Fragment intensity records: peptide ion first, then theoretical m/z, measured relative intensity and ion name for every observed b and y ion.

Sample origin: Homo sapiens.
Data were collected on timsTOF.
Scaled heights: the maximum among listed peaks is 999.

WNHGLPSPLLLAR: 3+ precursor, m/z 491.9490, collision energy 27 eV
608.294, Intensität 999 (b5); 585.408, Intensität 796 (y5); 472.324, Intensität 767 (y4); 359.240, Intensität 709 (y3); 769.493, Intensität 680 (y7); 682.461, Intensität 507 (y6); 495.210, Intensität 478 (b4); 792.379, Intensität 319 (b7)

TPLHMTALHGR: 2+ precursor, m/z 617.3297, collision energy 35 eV
785.409, Intensität 999 (y7); 449.251, Intensität 862 (b4); 654.368, Intensität 783 (y6); 482.283, Intensität 561 (y4); 1035.552, Intensität 542 (y9); 369.199, Intensität 509 (y3); 922.468, Intensität 438 (y8); 865.460, Intensität 411 (b8); 553.320, Intensität 346 (y5); 580.291, Intensität 294 (b5)
752.376, Intensität 229 (b7); 681.339, Intensität 163 (b6); 312.192, Intensität 131 (b3)

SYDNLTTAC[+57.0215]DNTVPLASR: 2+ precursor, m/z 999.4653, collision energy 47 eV
543.325, Intensität 999 (y5); 1203.579, Intensität 980 (y11); 642.393, Intensität 666 (y6); 857.484, Intensität 574 (y8); 366.130, Intensität 537 (b3); 866.389, Intensität 537 (b8); 1455.606, Intensität 537 (b13); 1304.626, Intensität 481 (y12); 1405.674, Intensität 462 (y13); 743.441, Intensität 444 (y7)
480.173, Intensität 426 (b4); 593.257, Intensität 398 (b5); 694.304, Intensität 361 (b6); 972.511, Intensität 278 (y9); 1132.542, Intensität 83 (y10)

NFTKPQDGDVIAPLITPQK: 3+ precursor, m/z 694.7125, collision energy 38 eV
434.269, Intensität 999 (y8^2); 586.356, Intensität 967 (y5); 398.750, Intensität 819 (y7^2); 473.272, Intensität 716 (y4); 502.228, Intensität 632 (b9^2); 372.224, Intensität 586 (y3); 796.493, Intensität 567 (y7); 1102.516, Intensität 445 (b10); 867.530, Intensität 438 (y8); 888.421, Intensität 348 (b8)
1003.448, Intensität 284 (b9); 1286.638, Intensität 161 (b12); 699.440, Intensität 155 (y6)

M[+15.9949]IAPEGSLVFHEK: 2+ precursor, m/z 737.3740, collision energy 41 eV
560.283, Intensität 999 (y4); 659.351, Intensität 970 (y5); 916.489, Intensität 955 (y8); 261.127, Intensität 940 (b2); 332.164, Intensität 925 (b3); 859.467, Intensität 749 (y7); 1142.584, Intensität 735 (y10); 413.214, Intensität 646 (y3); 1045.531, Intensität 617 (y9); 772.435, Intensität 573 (y6)
1198.593, Intensität 353 (b11); 1213.621, Intensität 147 (y11)

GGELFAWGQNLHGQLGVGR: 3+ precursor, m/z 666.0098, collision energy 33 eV
711.373, Intensität 999 (y13^2); 618.334, Intensität 787 (y12^2); 746.892, Intensität 733 (y14^2); 504.245, Intensität 652 (b5); 629.373, Intensität 635 (y6); 820.426, Intensität 565 (y15^2); 761.362, Intensität 548 (b7); 941.490, Intensität 548 (y17^2); 686.394, Intensität 478 (y7); 357.177, Intensität 429 (b4)
244.093, Intensität 423 (b3); 388.230, Intensität 342 (y4); 1050.580, Intensität 342 (y10); 412.230, Intensität 310 (y8^2); 936.537, Intensität 310 (y9); 589.823, Intensität 299 (y11^2); 823.453, Intensität 299 (y8); 501.314, Intensität 141 (y5); 1178.639, Intensität 125 (y11)

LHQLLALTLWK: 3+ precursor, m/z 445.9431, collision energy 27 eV
446.276, Intensität 999 (y3); 547.324, Intensität 972 (y4); 731.445, Intensität 963 (y6); 660.408, Intensität 927 (y5); 492.293, Intensität 792 (b4); 379.209, Intensität 747 (b3); 333.192, Intensität 693 (y2); 445.777, Intensität 576 (b8^2); 676.414, Intensität 513 (b6); 605.377, Intensität 261 (b5)